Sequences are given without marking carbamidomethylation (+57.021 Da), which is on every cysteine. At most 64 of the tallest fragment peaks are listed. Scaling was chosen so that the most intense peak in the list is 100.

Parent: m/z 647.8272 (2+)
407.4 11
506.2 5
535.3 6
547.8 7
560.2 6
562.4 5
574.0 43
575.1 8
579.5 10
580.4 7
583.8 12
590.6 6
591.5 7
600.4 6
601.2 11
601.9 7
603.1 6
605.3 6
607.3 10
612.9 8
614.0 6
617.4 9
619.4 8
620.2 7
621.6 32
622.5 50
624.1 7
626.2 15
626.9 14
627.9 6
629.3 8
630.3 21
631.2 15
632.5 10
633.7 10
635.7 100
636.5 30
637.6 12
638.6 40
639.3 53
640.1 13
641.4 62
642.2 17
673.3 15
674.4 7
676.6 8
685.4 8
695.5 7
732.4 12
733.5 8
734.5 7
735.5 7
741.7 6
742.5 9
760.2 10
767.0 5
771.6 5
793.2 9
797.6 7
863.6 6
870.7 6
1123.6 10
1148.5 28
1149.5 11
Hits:
1. [Carbamyl]-QMEQISQFLK (confidence 90%)
PTMs: carbamylation on the N-terminus
Formula: C56H91N15O18S
Explained intensity: 25%
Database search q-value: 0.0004
Protein: Transgelin-3 (Tagln3, Q9R1Q8)
Residues: 89-98
Precursor neutral mass: 1293.640 Da
Order not shown by the fragments: M2-E3, F8-L9
Matched peaks:
m/z 407.4: y3
m/z 535.3: y4
m/z 560.2: b4
m/z 562.4: y9(2+)
m/z 605.3: y5-NH3
m/z 622.5: y5
m/z 639.3: precursor-H2O(2+)
m/z 673.3: b5
m/z 674.4: b5 M+1
m/z 732.4: a6
m/z 760.2: b6
m/z 863.6: y7
m/z 1123.6: y9
m/z 1148.5: b9
m/z 1149.5: b9 M+1

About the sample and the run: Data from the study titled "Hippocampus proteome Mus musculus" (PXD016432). The material is from Mus musculus. Digested with trypsin. The spectra come from Orbitrap Fusion ETD, and fragmentation was by CID. Fragment masses are of low resolution, good to about 0.5 m/z.